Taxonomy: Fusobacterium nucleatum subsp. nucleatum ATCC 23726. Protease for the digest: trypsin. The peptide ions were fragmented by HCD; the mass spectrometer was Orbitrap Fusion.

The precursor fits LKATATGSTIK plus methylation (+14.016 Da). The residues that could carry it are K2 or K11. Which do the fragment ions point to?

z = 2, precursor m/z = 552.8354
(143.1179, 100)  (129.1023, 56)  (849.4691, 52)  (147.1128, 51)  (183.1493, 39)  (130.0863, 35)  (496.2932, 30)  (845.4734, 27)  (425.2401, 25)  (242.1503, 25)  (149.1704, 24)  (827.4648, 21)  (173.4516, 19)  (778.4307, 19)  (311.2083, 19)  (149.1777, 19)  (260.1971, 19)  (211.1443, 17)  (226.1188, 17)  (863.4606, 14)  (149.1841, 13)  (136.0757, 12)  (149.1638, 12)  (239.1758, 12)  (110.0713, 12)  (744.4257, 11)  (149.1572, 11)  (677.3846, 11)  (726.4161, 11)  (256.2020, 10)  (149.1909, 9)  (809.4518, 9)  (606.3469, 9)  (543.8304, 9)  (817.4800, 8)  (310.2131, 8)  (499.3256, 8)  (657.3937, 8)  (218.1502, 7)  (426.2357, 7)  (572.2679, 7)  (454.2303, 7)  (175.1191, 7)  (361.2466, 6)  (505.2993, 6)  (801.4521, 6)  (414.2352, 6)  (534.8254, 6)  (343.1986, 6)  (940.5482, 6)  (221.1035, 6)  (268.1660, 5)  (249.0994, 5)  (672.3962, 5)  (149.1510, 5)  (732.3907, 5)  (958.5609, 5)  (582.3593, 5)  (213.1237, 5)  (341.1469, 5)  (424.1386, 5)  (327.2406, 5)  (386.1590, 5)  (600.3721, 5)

The modification is assigned to K2: LK(me)ATATGSTIK. With the modification on K2 there is a fit to y1+ at 147.1128, y9++ at 425.2401 and y9+ at 849.4691; with it on K11 there is not.

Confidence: probable
Labelled peaks: 147.1128 y1+, 260.1971 y2+, 361.2466 y3+, 505.2993 y5+, 606.3469 y6+, 677.3846 y7+, 778.4307 y8+, 849.4691 y9+, 425.2401 y9++, 496.2932 y10++, 256.2020 b2+, 327.2406 b3+, 499.3256 b5+, 600.3721 b6+, 657.3937 b7+, 744.4257 b8+, 845.4734 b9+, 958.5609 b10+, 129.1023 y1-H2O+, 130.0863 y1-NH3+, 239.1758 b2-NH3+, 310.2131 b3-NH3+, 582.3593 b6-H2O+, 726.4161 b8-H2O+, 827.4648 b9-H2O+, 414.2352 b9-H2O++, 940.5482 b10-H2O+, 817.4800 a9+, 543.8304 parent-H2O++